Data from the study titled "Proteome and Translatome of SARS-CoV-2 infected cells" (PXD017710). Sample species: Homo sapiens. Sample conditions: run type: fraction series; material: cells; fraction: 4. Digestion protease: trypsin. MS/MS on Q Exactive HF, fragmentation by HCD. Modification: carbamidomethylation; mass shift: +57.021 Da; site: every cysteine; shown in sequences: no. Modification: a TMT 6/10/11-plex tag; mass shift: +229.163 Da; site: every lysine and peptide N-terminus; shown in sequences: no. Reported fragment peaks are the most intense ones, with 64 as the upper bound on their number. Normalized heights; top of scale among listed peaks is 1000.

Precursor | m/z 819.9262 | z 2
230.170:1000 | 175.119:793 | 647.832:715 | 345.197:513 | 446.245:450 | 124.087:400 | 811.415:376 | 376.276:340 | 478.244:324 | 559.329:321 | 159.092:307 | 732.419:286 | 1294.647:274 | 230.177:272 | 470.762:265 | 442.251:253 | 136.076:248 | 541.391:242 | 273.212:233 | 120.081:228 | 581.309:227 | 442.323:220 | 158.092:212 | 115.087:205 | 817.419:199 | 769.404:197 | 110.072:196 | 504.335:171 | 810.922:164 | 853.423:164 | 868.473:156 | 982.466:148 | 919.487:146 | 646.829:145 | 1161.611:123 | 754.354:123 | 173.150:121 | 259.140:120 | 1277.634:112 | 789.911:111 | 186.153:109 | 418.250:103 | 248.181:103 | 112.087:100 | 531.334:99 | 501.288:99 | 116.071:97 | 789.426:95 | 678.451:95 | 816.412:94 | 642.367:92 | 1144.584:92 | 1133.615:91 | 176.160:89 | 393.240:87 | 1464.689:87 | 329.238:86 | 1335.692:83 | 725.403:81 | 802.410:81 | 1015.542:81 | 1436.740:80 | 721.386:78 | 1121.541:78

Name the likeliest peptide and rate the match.
DGVREVFEMATR, 0.99

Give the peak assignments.
230.170	intact tag
175.119	y1
647.832	y11^2
345.197	b1
811.415	precursor-NH3^2
478.244	y4
1294.647	y11
120.081	imm F
581.309	b8^2
158.092	y1-NH3
769.404	b5-NH3
810.922	precursor-H2O^2
853.423	y7
868.473	b6-NH3
982.466	y8
646.829	b9^2
1161.611	b8
754.354	y6
259.140	y2-NH3
1277.634	y11-NH3
112.087	imm R-NH3
501.288	b3
1144.584	b8-NH3
1133.615	a8
1015.542	b7-NH3
1121.541	y9-NH3

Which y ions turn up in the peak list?
y1, y4, y6, y7, y8 and y11.